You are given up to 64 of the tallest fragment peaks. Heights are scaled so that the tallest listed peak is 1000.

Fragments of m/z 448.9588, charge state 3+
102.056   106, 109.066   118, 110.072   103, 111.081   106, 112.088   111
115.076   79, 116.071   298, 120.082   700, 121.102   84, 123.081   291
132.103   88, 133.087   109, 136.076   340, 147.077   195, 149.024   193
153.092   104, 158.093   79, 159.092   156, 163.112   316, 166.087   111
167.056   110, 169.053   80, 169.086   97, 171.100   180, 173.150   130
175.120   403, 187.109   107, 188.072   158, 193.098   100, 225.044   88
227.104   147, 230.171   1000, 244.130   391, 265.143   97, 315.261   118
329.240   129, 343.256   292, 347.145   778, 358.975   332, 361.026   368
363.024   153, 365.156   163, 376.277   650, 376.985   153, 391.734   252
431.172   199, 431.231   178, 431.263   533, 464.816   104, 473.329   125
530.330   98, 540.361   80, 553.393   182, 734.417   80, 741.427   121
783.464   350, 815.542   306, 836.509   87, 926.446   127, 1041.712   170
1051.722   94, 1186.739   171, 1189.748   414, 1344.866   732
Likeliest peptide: [TMT6plex]-LK[TMT6plex]DLLER
Est. probability: 90%
Alternatives: none
PTMs: a TMT 6/10/11-plex tag on the N-terminus and a TMT 6/10/11-plex tag on K2 | Chemical formula: C55[13C]8H111N13[15N]2O16 | Monoisotopic mass: 1343.8542 Da | Explained intensity: 25% | Cleavages seen: 5 of 6 | Protein match: Uncharacterized protein (PHG174, Q7WXG0) | Location: 103-109
Interpreted peaks: 175.120 y1; 530.330 y4; 343.256 b1; 815.542 b3; 464.816 b4++; 1041.712 b5; 158.093 y1-NH3; 315.261 a1; 1344.866 p; 102.056 immonium E; 112.088 immonium R-NH3; 230.171 intact tag

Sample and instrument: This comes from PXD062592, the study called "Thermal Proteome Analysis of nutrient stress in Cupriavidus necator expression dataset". Organism(s): Cupriavidus necator H16. Recorded for this sample: strain: H16; material: cells. Enzyme used for proteolysis: trypsin. The experiment used Q Exactive as its mass spectrometer. The software merged each recognised isotope cluster into one peak at charge 1.